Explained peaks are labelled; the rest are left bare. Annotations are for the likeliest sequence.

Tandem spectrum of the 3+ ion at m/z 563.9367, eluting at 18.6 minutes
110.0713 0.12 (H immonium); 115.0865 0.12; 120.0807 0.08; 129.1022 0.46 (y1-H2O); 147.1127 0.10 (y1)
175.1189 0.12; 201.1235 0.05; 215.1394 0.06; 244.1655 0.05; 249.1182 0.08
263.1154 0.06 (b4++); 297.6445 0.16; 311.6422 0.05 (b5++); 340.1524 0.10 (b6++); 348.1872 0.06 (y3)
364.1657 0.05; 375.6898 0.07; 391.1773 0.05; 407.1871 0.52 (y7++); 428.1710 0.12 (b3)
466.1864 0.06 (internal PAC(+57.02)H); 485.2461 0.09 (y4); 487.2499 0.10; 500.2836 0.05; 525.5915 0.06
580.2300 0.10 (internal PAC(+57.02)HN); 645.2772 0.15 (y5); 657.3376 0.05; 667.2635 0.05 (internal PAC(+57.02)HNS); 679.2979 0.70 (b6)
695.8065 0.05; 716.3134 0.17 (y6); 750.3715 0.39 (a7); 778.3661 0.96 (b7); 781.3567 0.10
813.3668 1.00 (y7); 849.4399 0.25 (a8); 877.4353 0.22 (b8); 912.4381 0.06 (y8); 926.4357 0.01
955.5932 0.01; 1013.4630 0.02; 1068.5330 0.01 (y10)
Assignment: (-17.03)-QRC(+57.02)PPGVVPAC(+57.02)HNSK
Confidence: confident
Next best: none
Modifications: cyclisation to pyroglutamate on the N-terminus, carbamidomethylation on C3 and carbamidomethylation on C11; Calculated monoisotopic mass: 1688.7875 Da; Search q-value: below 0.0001; Taxon: Homo sapiens; Precursor neutral mass: 1688.788 Da

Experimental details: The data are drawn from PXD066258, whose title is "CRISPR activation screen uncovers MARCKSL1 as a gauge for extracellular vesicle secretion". Biological source: Homo sapiens. enzyme=trypsin. Peptide fragmentation: HCD.